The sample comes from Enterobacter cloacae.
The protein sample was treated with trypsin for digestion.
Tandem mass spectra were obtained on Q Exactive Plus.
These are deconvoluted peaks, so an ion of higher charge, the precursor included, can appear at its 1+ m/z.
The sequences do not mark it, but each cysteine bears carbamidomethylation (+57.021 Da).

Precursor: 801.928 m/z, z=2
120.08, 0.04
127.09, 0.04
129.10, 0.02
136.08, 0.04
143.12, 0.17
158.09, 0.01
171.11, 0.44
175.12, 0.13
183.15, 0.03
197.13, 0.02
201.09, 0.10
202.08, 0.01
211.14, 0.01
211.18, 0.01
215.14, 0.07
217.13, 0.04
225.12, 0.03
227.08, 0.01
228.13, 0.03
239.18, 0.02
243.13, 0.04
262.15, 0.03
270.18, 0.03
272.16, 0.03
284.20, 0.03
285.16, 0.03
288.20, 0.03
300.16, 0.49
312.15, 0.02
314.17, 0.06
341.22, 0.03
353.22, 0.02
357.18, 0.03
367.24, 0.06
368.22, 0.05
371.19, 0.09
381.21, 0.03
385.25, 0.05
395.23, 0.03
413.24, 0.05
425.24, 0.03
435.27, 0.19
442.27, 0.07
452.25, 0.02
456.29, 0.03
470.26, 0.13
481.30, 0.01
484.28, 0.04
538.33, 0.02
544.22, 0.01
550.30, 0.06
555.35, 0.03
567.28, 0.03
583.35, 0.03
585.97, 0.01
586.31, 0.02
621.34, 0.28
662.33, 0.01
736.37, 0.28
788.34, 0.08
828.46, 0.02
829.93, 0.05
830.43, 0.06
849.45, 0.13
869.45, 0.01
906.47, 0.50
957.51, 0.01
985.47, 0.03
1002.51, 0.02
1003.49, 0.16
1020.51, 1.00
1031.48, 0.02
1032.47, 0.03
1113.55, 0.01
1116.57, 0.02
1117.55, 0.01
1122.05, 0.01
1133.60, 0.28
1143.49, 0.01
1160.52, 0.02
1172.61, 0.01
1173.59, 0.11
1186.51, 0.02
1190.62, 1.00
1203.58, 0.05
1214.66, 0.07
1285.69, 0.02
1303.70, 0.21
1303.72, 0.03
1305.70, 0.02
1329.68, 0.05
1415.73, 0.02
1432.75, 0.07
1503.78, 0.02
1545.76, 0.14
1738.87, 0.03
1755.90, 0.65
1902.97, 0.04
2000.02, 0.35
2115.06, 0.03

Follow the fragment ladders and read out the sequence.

At charge 2+, a precursor m/z of 801.928 gives a neutral mass of 1601.841 Da.

y ions, from the C-terminus, starting at water plus a proton (19.018):
y1 175.12: +156.10 = R
y2 288.20: +113.08 = L/I
y3 435.27: +147.07 = F
y4 550.30: +115.03 = D
y5 621.34: +71.04 = A
y6 736.37: +115.03 = D
y7 849.45: +113.08 = L/I
y8 906.47: +57.02 = G
y9 1020.51: +114.04 = N
y10 1133.60: +113.09 = L/I
y11 1190.62: +57.02 = G
y12 1303.70: +113.08 = L/I
y13 1432.75: +129.05 = E
y14 1503.78: +71.03 = A
Mass difference, last y ion to MH+: 99.07 = V

b ladder from the N-terminus, baseline proton = 1.007:
b2 171.11: +170.10 = a mass that would fit A + V, or G + L/I
b3 300.16: +129.05 = E
b4 413.24: +113.08 = L/I
b5 470.26: +57.02 = G
b6 583.35: +113.09 = L/I

With a calculated mass of 1601.841 Da, VAELGINGLDADFLR is the matched peptide. Caveat: nothing in these steps tells L from I.

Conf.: 0.99
Ions assigned:
m/z 120.08: imm(F)
m/z 143.12: a(2)
m/z 158.09: y(1)-NH3
m/z 171.11: b(2)
m/z 175.12: y(1)
m/z 201.09: internal-AE
m/z 215.14: internal-EL-CO
m/z 225.12: internal-EL-H2O
m/z 228.13: internal-IN
m/z 243.13: internal-EL
m/z 272.16: a(3)
m/z 284.20: internal-LGI
m/z 285.16: internal-GIN
m/z 288.20: y(2)
m/z 300.16: b(3)
m/z 314.17: internal-AEL
m/z 357.18: internal-GLDA
m/z 371.19: internal-AELG
m/z 385.25: a(4)
m/z 395.23: b(4)-H2O
m/z 413.24: b(4)
m/z 435.27: y(3)
m/z 442.27: a(5)
m/z 452.25: b(5)-H2O
m/z 470.26: b(5)
m/z 550.30: y(4)
m/z 555.35: a(6)
m/z 583.35: b(6)
m/z 621.34: y(5)
m/z 736.37: y(6)
m/z 849.45: y(7)
m/z 906.47: y(8)
m/z 1002.51: y(9)-H2O
m/z 1003.49: y(9)-NH3
m/z 1020.51: y(9)
m/z 1116.57: y(10)-NH3
m/z 1133.60: y(10)
m/z 1172.61: y(11)-H2O
m/z 1173.59: y(11)-NH3
m/z 1190.62: y(11)
m/z 1285.69: y(12)-H2O
m/z 1303.70: y(12)
m/z 1415.73: y(13)-NH3
m/z 1432.75: y(13)
m/z 1503.78: y(14)